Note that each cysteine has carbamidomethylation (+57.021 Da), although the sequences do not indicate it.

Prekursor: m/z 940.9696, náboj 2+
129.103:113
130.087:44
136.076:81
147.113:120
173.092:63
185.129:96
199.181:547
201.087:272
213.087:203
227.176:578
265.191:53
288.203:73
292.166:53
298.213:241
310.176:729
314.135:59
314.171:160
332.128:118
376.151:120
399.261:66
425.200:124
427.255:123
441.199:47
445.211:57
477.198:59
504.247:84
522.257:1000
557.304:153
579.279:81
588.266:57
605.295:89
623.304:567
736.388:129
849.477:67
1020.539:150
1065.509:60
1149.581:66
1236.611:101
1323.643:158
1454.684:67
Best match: LLAEMSSEGNLITPDYK 99%
Modifications: none | Calculated monoisotopic mass: 1879.9237 Da | Backbone bonds with an ion: 14 of 16 | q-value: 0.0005 | Observed mass: 1879.925 Da
Ion assignments:
147.113: y1+
310.176: y2+
425.200: y3+
522.257: y4+
623.304: y5+
736.388: y6+
849.477: y7+
1020.539: y9+
1149.581: y10+
1236.611: y11+
1323.643: y12+
1454.684: y13+
227.176: b2+
298.213: b3+
427.255: b4+
129.103: y1-H2O+
130.087: y1-NH3+
292.166: y2-H2O+
504.247: y4-H2O+
605.295: y5-H2O+
199.181: a2+
399.261: a4+
173.092: int(AE-CO)
185.129: int(LA)
201.087: int(AE)
213.087: int(PD)
314.135: int(TPD)
314.171: int(LAE)
332.128: int(AEM)
376.151: int(PDY)
445.211: int(LAEM)
477.198: int(TPDY)
136.076: imm(Y)

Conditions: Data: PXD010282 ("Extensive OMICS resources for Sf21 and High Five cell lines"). Organisms in this study: Spodoptera frugiperda and Trichoplusia ni. Conditions of this sample: strain: Sf21; material: cells; extract: tryptic peptides, high pH reversed-phase prefractionated; method: MaxQuant Andromeda peak list, HCD FTMS. Cleavage enzyme: trypsin. Fragment peaks have been charge-reduced to 1+ wherever their charge could be determined.